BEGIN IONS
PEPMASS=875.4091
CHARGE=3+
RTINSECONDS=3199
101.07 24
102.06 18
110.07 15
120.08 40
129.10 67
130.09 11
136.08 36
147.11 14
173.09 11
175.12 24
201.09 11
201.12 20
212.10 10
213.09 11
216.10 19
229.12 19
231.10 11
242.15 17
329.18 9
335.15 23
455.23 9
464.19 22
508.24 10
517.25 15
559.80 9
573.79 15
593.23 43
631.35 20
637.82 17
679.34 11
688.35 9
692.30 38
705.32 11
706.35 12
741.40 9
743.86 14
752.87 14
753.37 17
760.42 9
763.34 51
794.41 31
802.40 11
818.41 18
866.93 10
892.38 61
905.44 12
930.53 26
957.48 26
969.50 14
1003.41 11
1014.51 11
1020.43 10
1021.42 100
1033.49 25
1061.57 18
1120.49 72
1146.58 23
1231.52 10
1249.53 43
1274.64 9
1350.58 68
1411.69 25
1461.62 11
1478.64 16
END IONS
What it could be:
  KKM(ox)DADLSQLQTEVEEAVQ(deam)EC(cam)R, very high
Formula: C106H178N30O43S2
Calculated mass: 2623.2105 Da
Mass error: -1.9 ppm
Matched intensity: 76%
Neutral mass: 2623.205 Da
Fragment matches: {"immonium Q": 101.07, "immonium E": 102.06, "b2^2+": 129.10, "int. EA-CO": 173.09, "y1": 175.12, "int. EA": 201.09, "int. LS": 201.12, "int. TE-H2O": 213.09, "int. SQ": 216.10, "int. DL": 229.12, "int. TE": 231.10, "int. QL": 242.15, "int. LSQ": 329.18, "y2": 335.15, "y3": 464.19, "b9-H2O^2+": 508.24, "b9^2+": 517.25, "b10^2+": 573.79, "y4": 593.23, "b11^2+": 637.82, "b12-H2O^2+": 679.34, "b12^2+": 688.35, "y5": 692.30, "b6": 705.32, "b13-H2O^2+": 743.86, "b13^2+": 752.87, "b13^2+ iso1": 753.37, "y6": 763.34, "b14^2+": 802.40, "b7": 818.41, "b15^2+": 866.93, "y7": 892.38, "b8": 905.44, "b9-CH4SO": 969.50, "y8-H2O": 1003.41, "y8": 1021.42, "b9": 1033.49, "y9": 1120.49, "b10": 1146.58, "y10-H2O": 1231.52, "y10": 1249.53, "b11": 1274.64, "y11": 1350.58, "y12-NH3": 1461.62, "y12": 1478.64}

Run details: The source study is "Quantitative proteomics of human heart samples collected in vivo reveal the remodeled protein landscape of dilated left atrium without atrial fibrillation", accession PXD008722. Organism: Homo sapiens. Sample conditions: material: right atrium biopsy; clinical group: mitral valve regurgitation; fraction: 12. The proteins were cleaved with trypsin. Fragmentation by HCD; spectra measured on Q Exactive.